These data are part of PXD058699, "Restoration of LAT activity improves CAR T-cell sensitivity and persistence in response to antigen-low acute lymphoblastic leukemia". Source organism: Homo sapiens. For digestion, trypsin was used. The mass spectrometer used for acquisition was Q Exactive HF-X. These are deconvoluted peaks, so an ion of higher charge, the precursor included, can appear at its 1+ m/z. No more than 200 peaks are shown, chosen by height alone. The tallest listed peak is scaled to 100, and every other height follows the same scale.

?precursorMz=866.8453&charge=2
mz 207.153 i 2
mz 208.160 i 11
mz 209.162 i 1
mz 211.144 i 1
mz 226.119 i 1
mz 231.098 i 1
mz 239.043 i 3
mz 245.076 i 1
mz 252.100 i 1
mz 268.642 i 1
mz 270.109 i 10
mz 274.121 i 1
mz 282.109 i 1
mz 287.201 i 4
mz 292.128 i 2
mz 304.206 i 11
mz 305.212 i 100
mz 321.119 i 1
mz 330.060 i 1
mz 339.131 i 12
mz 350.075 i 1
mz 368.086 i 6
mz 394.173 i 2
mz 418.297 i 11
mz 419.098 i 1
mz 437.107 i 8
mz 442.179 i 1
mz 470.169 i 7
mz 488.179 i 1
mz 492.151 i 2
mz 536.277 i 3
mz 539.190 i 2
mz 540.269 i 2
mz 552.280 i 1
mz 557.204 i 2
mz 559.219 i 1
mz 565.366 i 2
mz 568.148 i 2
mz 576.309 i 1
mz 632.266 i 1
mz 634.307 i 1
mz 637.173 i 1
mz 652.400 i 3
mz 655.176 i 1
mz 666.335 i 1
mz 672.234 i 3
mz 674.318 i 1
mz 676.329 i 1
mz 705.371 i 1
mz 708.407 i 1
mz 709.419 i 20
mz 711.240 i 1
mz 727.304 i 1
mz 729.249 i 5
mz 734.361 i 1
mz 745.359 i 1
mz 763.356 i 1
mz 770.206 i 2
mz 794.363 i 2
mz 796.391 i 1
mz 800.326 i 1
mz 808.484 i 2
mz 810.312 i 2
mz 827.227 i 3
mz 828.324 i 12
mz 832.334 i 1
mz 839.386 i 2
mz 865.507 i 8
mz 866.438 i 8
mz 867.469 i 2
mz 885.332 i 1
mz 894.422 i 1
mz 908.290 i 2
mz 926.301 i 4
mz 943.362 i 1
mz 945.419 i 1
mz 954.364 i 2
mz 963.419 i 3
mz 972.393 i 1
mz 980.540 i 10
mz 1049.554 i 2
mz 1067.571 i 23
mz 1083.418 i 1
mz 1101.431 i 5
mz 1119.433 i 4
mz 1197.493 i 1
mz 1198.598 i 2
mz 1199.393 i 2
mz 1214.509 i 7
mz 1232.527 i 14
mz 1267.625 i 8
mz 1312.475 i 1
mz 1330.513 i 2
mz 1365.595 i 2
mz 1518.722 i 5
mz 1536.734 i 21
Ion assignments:
208.16	y2
305.21	y3
418.30	y4
565.37	y5
652.40	y6
709.42	y7
808.48	y8
980.54	y10
1067.57	y11
1198.60	y12
1365.60	y13
239.04	b2
368.09	b3
287.20	y3-18
1049.55	y11-18
1267.63	y13-98
734.36	y15-98(2+)
270.11	b3-98
350.08	b3-18
437.11	b4-98
568.15	b5-98
655.18	b6-98
770.21	b7-98
827.23	b8-98
926.30	b9-98
1330.51	b13-98
211.14	LP internal
274.12	GSF-18 internal
292.13	GSF internal
209.16	y2 iso1
Likeliest peptide: S(+79.97)AES(+79.97)MSDGVGSFLPGK(+4.03)
Confidence: 99%
Modifications: phosphorylation on S1, phosphorylation on S4 and a SILAC label on K16 | Elemental formula: C66H103[2H]4N17O31P2S | Matched intensity: 56% | Backbone bonds with an ion: 12 of 15 | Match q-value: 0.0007 | Source protein: GRB2-associated-binding protein 2 (GAB2, Q9UQC2) | Protein positions: 422-437 | Species: Homo sapiens | Residues the ladder does not order: S1-A2, D7-G8, G15-K16